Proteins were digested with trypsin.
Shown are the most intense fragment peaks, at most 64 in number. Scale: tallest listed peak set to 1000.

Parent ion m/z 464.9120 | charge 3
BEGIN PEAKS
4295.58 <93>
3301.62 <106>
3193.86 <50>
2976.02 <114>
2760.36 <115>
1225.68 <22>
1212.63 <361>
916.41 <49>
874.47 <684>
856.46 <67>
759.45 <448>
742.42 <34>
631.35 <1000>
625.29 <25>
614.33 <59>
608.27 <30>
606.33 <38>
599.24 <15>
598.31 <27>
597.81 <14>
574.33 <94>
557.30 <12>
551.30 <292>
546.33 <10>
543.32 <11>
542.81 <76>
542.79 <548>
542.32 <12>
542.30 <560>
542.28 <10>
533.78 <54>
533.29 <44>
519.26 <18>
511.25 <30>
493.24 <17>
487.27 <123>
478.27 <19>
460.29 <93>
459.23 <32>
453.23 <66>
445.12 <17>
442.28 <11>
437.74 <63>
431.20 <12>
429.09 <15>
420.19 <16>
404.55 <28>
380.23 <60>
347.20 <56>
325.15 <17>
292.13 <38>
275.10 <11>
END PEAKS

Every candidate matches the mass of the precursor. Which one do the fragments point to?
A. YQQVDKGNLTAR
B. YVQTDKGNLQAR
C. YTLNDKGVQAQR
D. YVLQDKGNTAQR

Select A (YQQVDKGNLTAR).

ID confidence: 0.99
Annotation: y3 (347.20), y4 (460.29), y5 (574.33), y6 (631.35), y7 (759.45), y7(2+) (380.23), y8 (874.47), y8(2+) (437.74), y9(2+) (487.27), y10(2+) (551.30), b2 (292.13), b3 (420.19), b4 (519.26), y4-H2O (442.28), y5-NH3 (557.30), y6-NH3 (614.33), y7-NH3 (742.42), y8-H2O (856.46), y9-H2O(2+) (478.27), y10-H2O(2+) (542.30), y10-NH3(2+) (542.79), y11-NH3 (1212.63), y11-H2O(2+) (606.33), b2-NH3 (275.10), b8-NH3 (916.41), precursor-NH3(3+) (459.23)